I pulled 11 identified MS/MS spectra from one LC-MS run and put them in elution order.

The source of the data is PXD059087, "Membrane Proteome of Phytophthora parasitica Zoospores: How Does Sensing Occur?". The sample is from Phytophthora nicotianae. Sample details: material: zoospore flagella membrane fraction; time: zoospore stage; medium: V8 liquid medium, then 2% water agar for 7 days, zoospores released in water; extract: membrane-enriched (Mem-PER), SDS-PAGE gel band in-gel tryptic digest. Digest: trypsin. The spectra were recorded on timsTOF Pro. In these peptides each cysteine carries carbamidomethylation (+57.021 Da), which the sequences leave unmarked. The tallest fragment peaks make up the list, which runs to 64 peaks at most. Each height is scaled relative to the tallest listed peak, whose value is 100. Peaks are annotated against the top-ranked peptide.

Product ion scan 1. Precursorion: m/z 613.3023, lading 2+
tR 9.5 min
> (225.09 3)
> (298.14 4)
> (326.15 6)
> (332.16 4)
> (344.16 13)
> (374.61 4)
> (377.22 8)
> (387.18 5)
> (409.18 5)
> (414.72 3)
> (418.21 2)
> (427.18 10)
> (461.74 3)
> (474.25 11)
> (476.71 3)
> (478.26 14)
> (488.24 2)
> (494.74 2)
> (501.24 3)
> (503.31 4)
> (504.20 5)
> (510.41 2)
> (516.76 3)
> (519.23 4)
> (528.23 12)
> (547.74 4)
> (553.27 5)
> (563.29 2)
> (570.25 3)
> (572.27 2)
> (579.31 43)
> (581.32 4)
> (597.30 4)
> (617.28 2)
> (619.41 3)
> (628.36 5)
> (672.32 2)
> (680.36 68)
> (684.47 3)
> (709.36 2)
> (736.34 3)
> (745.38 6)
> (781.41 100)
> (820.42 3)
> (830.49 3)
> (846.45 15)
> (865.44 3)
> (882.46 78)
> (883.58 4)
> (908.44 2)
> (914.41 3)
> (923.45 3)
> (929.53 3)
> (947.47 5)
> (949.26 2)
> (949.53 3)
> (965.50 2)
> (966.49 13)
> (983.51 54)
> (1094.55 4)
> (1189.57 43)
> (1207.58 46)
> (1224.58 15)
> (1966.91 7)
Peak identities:
| m/z | ion |
|---|---|
| 225.09 | b2-H2O |
| 377.22 | y3 |
| 427.18 | b4-H2O |
| 478.26 | y4 |
| 528.23 | b5-H2O |
| 579.31 | y5 |
| 680.36 | y6 |
| 781.41 | y7 |
| 865.44 | y8-NH3 |
| 882.46 | y8 |
| 965.50 | y9-H2O |
| 983.51 | y9 |
| 1094.55 | y10-H2O |
Possible identities: {"(+42.01)-AETTTTTTTTR": "99%"}

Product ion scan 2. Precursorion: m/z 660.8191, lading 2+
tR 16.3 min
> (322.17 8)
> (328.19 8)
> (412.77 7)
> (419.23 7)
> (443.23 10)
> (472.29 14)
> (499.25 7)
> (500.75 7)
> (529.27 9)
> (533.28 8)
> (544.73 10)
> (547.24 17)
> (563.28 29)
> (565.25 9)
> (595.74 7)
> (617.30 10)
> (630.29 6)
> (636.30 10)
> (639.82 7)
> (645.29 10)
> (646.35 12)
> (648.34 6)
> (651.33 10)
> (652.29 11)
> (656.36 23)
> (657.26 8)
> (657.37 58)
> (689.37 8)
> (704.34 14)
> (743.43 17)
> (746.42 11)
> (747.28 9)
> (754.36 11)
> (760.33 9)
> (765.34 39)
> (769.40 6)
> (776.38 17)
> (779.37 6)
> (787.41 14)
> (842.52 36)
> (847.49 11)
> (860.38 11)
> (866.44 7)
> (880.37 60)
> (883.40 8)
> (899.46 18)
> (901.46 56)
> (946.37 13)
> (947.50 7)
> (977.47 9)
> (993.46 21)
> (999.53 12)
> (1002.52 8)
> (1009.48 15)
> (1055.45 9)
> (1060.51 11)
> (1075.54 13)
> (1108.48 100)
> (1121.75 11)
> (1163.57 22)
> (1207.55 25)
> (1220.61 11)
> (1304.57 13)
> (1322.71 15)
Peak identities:
| m/z | ion |
|---|---|
| 328.19 | b3 |
| 563.28 | y5 |
| 765.34 | y7 |
| 880.37 | y8 |
| 993.46 | y9 |
| 1108.48 | y10 |
| 1207.55 | y11 |
Possible identities: {"LVDIDSDTAESR": "99%"}

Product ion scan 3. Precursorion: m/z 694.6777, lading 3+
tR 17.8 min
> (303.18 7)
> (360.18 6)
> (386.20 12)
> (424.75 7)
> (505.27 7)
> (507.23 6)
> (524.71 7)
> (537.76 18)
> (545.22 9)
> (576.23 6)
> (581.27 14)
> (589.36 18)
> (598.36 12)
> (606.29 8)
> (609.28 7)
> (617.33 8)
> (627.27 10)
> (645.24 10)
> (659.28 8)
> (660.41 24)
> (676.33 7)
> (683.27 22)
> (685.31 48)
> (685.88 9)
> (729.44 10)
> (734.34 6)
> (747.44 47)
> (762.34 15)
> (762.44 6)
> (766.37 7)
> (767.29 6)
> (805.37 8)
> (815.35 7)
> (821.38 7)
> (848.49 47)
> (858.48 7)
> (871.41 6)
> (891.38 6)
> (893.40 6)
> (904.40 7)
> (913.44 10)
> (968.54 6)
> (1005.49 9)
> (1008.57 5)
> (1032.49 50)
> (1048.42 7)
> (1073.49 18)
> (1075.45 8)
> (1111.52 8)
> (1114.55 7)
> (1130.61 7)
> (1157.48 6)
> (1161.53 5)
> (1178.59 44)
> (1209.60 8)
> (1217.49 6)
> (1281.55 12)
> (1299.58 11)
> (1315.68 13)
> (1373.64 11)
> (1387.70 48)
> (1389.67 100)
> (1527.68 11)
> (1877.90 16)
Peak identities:
| m/z | ion |
|---|---|
| 424.75 | y8++ |
| 589.36 | y5 |
| 660.41 | y6 |
| 729.44 | y7-H2O |
| 747.44 | y7 |
| 762.34 | b8 |
| 766.37 | y16-H2O++ |
| 815.35 | b9-H2O |
| 848.49 | y8 |
| 904.40 | b10 |
| 1178.59 | y12 |
| 1217.49 | b14-NH3 |
| 1877.90 | y20-H2O |
Possible identities: {"SVASSTNDAAGDGTTSATVLTR": "90%"}

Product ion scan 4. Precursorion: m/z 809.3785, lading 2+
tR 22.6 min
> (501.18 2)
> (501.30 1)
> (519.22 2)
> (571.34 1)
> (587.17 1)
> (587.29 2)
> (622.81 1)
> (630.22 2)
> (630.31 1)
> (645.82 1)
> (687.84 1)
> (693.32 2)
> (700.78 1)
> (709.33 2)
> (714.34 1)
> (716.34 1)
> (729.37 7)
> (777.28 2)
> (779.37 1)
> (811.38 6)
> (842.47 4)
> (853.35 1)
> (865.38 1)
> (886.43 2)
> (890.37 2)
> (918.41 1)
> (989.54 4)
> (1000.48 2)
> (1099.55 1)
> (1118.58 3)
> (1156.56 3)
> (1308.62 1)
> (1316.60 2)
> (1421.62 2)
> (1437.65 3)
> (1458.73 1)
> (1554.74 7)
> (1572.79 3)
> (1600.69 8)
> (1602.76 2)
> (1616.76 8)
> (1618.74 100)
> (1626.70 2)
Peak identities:
| m/z | ion |
|---|---|
| 519.22 | b5 |
| 587.29 | y4 |
| 709.33 | y12++ |
| 886.43 | y7 |
| 918.41 | b9 |
| 1000.48 | y8 |
| 1099.55 | y9 |
| 1156.56 | y10 |
| 1316.60 | y11 |
Possible identities: {"SITCGVNGEIYNYK": "90%"}
Likely co-fragmented peptide: KKEDEVLFEGDM(+15.99)Y (2+), giving b5 630.31, y6 777.28, y7 890.37, b8 989.54, b9 1118.58

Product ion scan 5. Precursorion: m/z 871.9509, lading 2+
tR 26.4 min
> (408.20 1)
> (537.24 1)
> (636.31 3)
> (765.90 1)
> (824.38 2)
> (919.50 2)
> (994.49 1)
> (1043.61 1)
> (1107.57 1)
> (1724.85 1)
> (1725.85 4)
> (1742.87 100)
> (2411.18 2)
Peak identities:
| m/z | ion |
|---|---|
| 537.24 | b5 |
| 636.31 | b6 |
| 824.38 | y8 |
| 919.50 | b9 |
| 994.49 | y10 |
| 1107.57 | y11 |
| 1742.87 | p |
Possible identities: {"DVNHAVLAVGYGVEDGK": "90%"}

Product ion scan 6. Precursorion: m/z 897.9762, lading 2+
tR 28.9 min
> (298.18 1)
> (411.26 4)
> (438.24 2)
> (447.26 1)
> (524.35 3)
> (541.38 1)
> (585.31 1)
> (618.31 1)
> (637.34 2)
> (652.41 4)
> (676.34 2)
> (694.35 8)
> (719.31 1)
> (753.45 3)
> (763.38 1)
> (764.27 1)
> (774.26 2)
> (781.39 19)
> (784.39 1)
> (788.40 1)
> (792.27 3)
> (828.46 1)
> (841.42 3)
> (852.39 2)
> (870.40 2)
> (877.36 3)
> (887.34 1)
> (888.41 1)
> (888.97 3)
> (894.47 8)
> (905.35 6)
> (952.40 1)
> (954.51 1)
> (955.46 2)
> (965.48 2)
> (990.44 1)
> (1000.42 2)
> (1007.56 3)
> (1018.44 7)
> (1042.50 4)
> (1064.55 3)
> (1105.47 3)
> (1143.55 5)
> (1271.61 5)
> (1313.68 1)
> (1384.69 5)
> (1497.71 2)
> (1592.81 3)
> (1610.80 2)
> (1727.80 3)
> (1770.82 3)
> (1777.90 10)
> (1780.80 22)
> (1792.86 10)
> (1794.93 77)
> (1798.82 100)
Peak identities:
| m/z | ion |
|---|---|
| 298.18 | b3 |
| 411.26 | b4 |
| 438.24 | y4 |
| 524.35 | b5 |
| 585.31 | y5 |
| 652.41 | b6 |
| 753.45 | b7 |
| 841.42 | y9 |
| 888.97 | p-H2O++ |
| 955.46 | y10 |
| 1042.50 | y11 |
| 1143.55 | y12 |
| 1271.61 | y13 |
| 1384.69 | y14 |
Possible identities: {"SPIIIQTSNGGAAFYAGK": "90%"}

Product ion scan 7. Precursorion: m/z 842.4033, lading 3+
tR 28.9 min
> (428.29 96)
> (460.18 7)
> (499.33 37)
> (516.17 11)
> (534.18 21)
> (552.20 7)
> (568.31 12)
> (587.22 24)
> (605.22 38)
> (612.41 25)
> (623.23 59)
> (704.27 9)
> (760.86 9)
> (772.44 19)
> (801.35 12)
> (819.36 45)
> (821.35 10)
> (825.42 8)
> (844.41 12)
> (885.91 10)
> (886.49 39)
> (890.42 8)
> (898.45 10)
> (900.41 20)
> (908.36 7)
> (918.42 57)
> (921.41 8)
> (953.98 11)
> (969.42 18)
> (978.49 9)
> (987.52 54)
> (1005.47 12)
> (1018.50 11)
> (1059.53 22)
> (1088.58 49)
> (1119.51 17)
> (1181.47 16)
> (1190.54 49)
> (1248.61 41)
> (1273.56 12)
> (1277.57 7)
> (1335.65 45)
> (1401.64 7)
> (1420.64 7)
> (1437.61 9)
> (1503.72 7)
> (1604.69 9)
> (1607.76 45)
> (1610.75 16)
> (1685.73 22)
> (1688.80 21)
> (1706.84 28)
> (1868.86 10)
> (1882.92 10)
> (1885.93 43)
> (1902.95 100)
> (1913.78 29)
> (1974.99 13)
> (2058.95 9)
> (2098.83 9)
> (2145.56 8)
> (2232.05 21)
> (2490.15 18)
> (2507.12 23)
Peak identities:
| m/z | ion |
|---|---|
| 428.29 | y4 |
| 499.33 | y5 |
| 534.18 | b5-H2O |
| 552.20 | b5 |
| 568.31 | internal-PVVSNA |
| 605.22 | b6-H2O |
| 612.41 | y6 |
| 623.23 | b6 |
| 760.86 | y14++ |
| 772.44 | y7 |
| 801.35 | b8-H2O |
| 819.36 | b8 |
| 886.49 | y8 |
| 900.41 | b9-H2O |
| 918.42 | b9 |
| 978.49 | y19-H2O++ |
| 987.52 | y9 |
| 1005.47 | b10 |
| 1059.53 | y21++ |
| 1088.58 | y10 |
| 1119.51 | b11 |
| 1190.54 | b12 |
| 1248.61 | y11 |
| 1277.57 | b13 |
| 1335.65 | y12 |
| 1437.61 | b14 |
| 1503.72 | y14-NH3 |
| 1607.76 | y15 |
| 1688.80 | y16-H2O |
| 1706.84 | y16 |
| 1885.93 | y18-NH3 |
| 1902.95 | y18 |
| 1913.78 | b18 |
Possible identities: {"EYDGSAPVVSNASCTTNCLAPLAK": "99%"}

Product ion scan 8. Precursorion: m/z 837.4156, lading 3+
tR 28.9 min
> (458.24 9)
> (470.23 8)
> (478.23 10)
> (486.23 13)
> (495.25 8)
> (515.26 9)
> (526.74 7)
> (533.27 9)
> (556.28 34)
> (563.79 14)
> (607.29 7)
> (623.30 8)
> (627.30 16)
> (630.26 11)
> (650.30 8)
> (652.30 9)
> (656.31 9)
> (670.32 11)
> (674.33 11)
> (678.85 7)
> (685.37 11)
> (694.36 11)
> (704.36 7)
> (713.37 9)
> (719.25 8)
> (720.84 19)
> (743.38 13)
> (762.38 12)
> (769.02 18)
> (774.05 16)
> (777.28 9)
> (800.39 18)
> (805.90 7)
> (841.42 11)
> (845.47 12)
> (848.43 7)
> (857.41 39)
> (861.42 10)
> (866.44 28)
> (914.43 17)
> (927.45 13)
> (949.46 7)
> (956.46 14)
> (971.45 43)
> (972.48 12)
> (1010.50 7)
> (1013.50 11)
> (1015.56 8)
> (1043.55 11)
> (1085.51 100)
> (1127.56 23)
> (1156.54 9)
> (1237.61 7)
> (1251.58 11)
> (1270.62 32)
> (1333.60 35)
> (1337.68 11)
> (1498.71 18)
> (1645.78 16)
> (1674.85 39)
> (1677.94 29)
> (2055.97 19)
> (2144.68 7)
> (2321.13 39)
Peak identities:
| m/z | ion |
|---|---|
| 486.23 | y11++ |
| 556.28 | b7 |
| 607.29 | y15++ |
| 652.30 | b9-H2O |
| 670.32 | b9 |
| 720.84 | y18++ |
| 743.38 | y7 |
| 800.39 | y8 |
| 848.43 | b11-H2O |
| 857.41 | y9 |
| 866.44 | b11 |
| 914.43 | y10 |
| 949.46 | y23++ |
| 971.45 | y11 |
| 1013.50 | b12 |
| 1085.51 | y13 |
| 1127.56 | b14 |
| 1156.54 | y14 |
| 2055.97 | y25 |
| 2321.13 | y29-NH3 |
Possible identities: {"ATPGGATGGPVFGGLGGAGGGGGGGDGPIER": "99%"}
Protein match: t-SNARE coiled-coil homology domain-containing protein (AM587_10007779, A0A0W8D186)

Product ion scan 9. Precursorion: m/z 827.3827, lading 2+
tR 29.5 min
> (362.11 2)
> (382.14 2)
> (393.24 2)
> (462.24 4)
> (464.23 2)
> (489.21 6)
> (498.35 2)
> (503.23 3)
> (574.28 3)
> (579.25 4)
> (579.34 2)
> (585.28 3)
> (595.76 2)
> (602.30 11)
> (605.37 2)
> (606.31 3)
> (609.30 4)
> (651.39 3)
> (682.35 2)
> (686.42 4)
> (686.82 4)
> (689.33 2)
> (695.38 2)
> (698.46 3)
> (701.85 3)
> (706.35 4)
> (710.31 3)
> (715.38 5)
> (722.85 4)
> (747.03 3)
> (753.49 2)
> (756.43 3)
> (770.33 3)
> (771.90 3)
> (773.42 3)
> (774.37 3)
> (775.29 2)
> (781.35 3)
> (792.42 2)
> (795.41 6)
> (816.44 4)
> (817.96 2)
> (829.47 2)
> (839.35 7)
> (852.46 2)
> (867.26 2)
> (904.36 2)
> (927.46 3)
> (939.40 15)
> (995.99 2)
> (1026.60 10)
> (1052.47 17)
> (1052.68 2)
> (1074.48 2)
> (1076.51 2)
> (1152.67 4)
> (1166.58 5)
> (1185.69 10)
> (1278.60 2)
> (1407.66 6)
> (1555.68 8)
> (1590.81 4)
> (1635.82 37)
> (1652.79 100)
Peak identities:
| m/z | ion |
|---|---|
| 489.21 | b4 |
| 574.28 | y11-H2O++ |
| 585.28 | b5-NH3 |
| 602.30 | b5 |
| 651.39 | b6-CH4SO |
| 715.38 | b6 |
| 816.44 | b7 |
| 927.46 | b8-H2O |
| 939.40 | y9 |
| 1052.47 | y10 |
| 1076.51 | b9 |
| 1407.66 | y13 |
Possible identities: {"VM(+15.99)NQLLTEMDGMGAK": "90%"}

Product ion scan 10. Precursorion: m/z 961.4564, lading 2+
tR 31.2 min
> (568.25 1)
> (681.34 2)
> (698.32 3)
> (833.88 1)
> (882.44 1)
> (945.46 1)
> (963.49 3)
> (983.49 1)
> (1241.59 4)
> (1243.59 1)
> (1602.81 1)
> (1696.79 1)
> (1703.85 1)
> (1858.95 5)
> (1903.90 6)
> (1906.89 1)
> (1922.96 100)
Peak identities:
| m/z | ion |
|---|---|
| 568.25 | b5 |
| 681.34 | b6 |
| 698.32 | y5 |
| 882.44 | y7 |
| 983.49 | y8 |
| 1241.59 | y11 |
| 1602.81 | y14 |
| 1703.85 | y15 |
Possible identities: {"MSTTFIGNSTAIQEM(+15.99)FK": "90%"}

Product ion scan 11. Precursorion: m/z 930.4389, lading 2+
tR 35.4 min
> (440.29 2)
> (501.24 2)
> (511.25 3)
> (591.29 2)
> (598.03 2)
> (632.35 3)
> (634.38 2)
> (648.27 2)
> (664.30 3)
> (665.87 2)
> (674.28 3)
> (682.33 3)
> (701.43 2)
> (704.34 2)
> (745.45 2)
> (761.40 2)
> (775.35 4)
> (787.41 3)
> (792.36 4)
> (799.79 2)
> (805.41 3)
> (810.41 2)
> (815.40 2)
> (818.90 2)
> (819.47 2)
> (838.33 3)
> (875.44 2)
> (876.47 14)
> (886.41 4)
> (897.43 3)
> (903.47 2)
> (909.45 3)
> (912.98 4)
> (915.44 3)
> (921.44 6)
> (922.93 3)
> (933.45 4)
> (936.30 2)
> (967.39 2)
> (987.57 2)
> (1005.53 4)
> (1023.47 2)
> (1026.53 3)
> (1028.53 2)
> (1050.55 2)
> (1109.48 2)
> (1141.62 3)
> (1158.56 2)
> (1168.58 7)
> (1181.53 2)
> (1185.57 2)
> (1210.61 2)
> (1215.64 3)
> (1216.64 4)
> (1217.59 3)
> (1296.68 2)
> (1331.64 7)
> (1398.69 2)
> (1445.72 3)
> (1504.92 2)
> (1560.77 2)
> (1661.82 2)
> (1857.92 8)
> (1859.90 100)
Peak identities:
| m/z | ion |
|---|---|
| 632.35 | y6 |
| 674.28 | b6-H2O |
| 745.45 | y7 |
| 838.33 | b7-NH3 |
| 876.47 | y8 |
| 921.44 | p-H2O++ |
| 967.39 | b8-NH3 |
| 1005.53 | y9 |
| 1168.58 | y10 |
| 1331.64 | y11 |
Possible identities: {"EGNDLYYEMIESGVIK": "90%"}
Protein match: ATP synthase subunit beta (AM587_10013144, W2GK80)